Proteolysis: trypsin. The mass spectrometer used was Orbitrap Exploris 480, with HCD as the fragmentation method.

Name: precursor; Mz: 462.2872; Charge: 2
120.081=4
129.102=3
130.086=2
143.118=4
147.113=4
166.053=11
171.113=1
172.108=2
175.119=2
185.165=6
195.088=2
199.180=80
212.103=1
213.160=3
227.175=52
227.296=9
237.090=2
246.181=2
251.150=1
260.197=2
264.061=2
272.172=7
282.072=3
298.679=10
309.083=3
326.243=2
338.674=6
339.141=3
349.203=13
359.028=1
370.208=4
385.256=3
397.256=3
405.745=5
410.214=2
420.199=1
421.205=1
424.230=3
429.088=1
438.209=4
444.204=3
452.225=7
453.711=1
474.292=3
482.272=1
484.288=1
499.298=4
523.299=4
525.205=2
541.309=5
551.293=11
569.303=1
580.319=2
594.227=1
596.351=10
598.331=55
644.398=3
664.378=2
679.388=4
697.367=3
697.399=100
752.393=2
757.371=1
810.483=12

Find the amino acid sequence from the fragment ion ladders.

The precursor, m/z 462.2872 with charge state 2+, has neutral mass 922.560 Da.

y ladder as read from the C-terminus, with water plus a proton (19.018) as the base:
y1 147.113: +128.095 = K
y2 260.197: +113.084 = L/I
y3 397.256: +137.059 = H
y4 484.288: +87.032 = S
y5 541.309: +57.021 = G
y6 598.331: +57.022 = G
y7 697.399: +99.068 = V
y8 810.483: +113.084 = L/I
MH+ exceeds the last y ion by 113.08, corresponding to L/I

b ions in order from the N-terminus, measured from a proton (1.007):
b2 227.175: +226.168 = a gap consistent with L/I + L/I
b3 326.243: +99.068 = V
b 664.378: +338.135 = residues not identified by this step
Beyond the last b ion, up to the whole peptide (MH+, less water): 241.18 = a gap that may be K + L/I (this step gives no order)

The matching peptide is LLVGGSHLK; 922.560 Da is its calculated mass. These steps cannot tell L from I.

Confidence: 0.99
Identified fragments: 147.113 y1; 260.197 y2; 397.256 y3; 484.288 y4; 541.309 y5; 598.331 y6; 697.399 y7; 349.203 y7^2+; 810.483 y8; 405.745 y8^2+; 227.175 b2; 326.243 b3; 664.378 b7; 129.102 y1-18; 130.086 y1-17; 523.299 y5-18; 580.319 y6-18; 679.388 y7-18; 199.180 a2; 185.165 int. LV-28; 213.160 int. LV; 251.150 int. HL; 339.141 int. GGSH